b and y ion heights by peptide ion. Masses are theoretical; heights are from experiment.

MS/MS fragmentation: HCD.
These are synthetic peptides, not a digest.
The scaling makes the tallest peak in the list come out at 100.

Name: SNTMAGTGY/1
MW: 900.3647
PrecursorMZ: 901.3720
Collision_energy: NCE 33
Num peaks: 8
182.08 8 y1+
202.08 38 b2+
239.10 14 y2+
303.13 100 b3+
340.15 22 y3+
434.17 13 b4+
468.21 7 y5+
505.21 13 b5+

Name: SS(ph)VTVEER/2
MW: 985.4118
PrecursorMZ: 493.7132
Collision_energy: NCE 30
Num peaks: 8
175.12 7 y1+
255.04 4 b2+
304.16 14 y2+
317.16 4 y5++
433.20 25 y3+
532.27 34 y4+
633.32 100 y5+
732.39 8 y6+

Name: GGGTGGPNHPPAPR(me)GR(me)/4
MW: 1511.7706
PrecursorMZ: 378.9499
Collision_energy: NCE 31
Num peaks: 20
115.05 10 b2+
172.07 2 b3+
189.13 4 y1+
260.16 10 y7+++
273.12 1 b4+
305.85 4 y8+++
341.21 28 y6++
343.86 1 y9+++
376.21 11 y10+++
389.74 100 y7++
395.22 13 y11+++
414.23 21 y12+++
447.91 5 y13+++
458.27 11 y8++
515.29 4 y9++
563.82 4 y10++
592.33 3 y11++
620.84 5 y12++
681.42 3 y6+
778.47 3 y7+

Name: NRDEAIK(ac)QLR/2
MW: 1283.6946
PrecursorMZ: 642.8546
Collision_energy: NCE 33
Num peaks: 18
175.12 100 y1+
271.15 36 b2+
288.20 25 y2+
386.18 47 b3+
416.26 25 y3+
435.23 19 b7++
515.22 36 b4+
585.83 6 y9++
586.26 10 b5+
586.37 57 y4+
699.34 41 b6+
699.45 24 y5+
770.49 53 y6+
869.45 33 b7+
899.53 43 y7+
997.51 32 b8+
1014.56 57 y8+
1110.59 19 b9+